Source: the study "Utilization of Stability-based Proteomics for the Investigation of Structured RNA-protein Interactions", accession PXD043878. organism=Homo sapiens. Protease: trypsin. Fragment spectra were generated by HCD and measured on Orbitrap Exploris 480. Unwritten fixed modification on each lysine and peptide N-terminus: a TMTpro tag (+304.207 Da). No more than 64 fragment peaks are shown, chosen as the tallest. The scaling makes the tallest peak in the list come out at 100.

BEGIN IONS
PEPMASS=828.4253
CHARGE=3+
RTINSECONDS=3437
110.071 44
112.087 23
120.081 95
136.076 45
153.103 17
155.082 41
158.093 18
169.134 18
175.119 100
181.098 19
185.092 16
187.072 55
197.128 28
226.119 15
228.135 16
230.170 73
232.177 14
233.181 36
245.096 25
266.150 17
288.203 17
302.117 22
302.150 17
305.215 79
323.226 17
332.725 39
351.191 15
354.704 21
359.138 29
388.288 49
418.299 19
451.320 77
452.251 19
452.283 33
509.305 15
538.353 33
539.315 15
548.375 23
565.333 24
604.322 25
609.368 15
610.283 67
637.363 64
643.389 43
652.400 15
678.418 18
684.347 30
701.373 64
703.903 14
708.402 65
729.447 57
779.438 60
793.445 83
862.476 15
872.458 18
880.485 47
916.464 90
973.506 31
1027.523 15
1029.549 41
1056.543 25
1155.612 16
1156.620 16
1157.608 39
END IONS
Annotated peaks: y1 at 175.119; y5 at 604.322; y6 at 701.373; y6 2+ at 351.191; y9 at 916.464; y10 at 1029.549; y12 at 1157.608; b1 at 452.283; b2 at 509.305; b3 at 637.363; b4 at 708.402; b5 at 779.438; b6 at 880.485; b7 at 1027.523; y1-NH3 at 158.093; y6-NH3 at 684.347; b6-H2O at 862.476; a3 at 609.368; internal GIG at 228.135; internal PPA at 266.150; imm(R-NH3) at 112.087; imm(F) at 120.081; cleaved tag at 305.215
Top hit: FGQAATM[Oxidation]EGIGAIGGTPPAFNR
Match confidence: near certain, 99%
Elemental formula: C103[13C]7H172N28[15N]2O33S; Precursor mass error: -2.4 ppm; Explained intensity: 44%; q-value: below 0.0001; From protein: Non-POU domain-containing octamer-binding protein (NONO, Q15233); Neutral mass: 2482.254 Da; Order not shown by the fragments: E8-I10, G11-A12, G14-T16, P18-N21